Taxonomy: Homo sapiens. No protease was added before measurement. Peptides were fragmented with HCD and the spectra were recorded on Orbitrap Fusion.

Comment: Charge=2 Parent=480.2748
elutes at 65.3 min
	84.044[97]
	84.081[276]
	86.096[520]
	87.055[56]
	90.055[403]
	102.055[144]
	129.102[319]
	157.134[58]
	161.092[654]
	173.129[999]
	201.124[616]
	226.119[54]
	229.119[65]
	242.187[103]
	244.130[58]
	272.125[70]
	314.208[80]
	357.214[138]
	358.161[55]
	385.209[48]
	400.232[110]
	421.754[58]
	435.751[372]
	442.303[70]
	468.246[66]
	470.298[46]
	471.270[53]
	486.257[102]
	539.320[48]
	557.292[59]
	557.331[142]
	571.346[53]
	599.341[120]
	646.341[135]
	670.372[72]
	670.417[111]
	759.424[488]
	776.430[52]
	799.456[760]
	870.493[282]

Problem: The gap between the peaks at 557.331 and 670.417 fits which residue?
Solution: A difference of 113.086 is observed; it matches leucine or isoleucine (L/I), residue mass 113.084.

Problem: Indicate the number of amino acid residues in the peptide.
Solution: The peptide has 9 residues.

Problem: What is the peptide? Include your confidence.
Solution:
1. SLLKDIEAA - 98%

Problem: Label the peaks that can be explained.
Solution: imm E-18 84.044; imm K-17 84.081; imm L/I 86.096; y1 90.055; imm E 102.055; y2 161.092; a2 173.129; b2 201.124; internal DI 229.119; internal LK 242.187; internal KD 244.130; y3-18 272.125; b3 314.208; internal LKD 357.214; internal DIE 358.161; y4-18 385.209; b7(2+) 400.232; b8(2+) 435.751; b4 442.303; internal LLKD 470.298; prec-18(2+) 471.270; internal KDIE 486.257; b5-18 539.320; b5 557.331; y6 646.341; b6 670.417; y7 759.424; b7 799.456; b8 870.493

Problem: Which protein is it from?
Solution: Centrosomal protein 15 (CEP15, Q9HBI5), residues 56 to 64.

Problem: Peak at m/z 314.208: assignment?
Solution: m/z 314.208 is identified as b3, representing the first 3 residues (SLL), charge 1+.

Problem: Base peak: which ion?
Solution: The ion observed at m/z 173.129 is a2. It represents the first 2 residues (SL), charge 1+, minus CO.